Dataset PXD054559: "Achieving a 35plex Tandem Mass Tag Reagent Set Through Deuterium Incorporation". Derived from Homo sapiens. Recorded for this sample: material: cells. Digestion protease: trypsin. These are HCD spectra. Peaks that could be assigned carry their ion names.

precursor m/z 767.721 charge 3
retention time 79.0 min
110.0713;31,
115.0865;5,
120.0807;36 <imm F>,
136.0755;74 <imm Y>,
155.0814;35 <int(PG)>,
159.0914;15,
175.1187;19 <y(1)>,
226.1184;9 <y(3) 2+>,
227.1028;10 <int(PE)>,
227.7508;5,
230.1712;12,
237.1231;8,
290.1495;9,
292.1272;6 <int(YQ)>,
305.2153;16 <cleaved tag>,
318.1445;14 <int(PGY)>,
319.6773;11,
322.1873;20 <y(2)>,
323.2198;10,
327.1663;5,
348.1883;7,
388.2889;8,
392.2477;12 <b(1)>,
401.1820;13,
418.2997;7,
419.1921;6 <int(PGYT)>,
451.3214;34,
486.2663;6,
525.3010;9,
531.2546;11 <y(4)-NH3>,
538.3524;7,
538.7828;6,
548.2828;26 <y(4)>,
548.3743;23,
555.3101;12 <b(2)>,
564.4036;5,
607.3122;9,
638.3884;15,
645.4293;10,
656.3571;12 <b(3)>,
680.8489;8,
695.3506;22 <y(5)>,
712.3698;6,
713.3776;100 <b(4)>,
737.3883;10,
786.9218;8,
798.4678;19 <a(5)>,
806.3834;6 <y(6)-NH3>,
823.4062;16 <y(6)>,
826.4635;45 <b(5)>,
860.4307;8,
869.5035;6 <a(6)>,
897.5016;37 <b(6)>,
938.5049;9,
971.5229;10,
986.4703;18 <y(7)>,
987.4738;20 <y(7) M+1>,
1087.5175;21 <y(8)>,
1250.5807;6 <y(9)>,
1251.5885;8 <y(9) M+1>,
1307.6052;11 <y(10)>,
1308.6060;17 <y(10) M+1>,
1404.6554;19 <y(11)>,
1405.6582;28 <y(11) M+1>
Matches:
1. [+304.2071]-SYTGLAPGYTYQFPEFR, 99%
Backbone bonds with an ion: 16 of 16
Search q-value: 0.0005
Protein match: RNA-binding protein Musashi homolog 1 (MSI1, O43347)
Protein positions: 231-247
Measured neutral mass: 2300.141 Da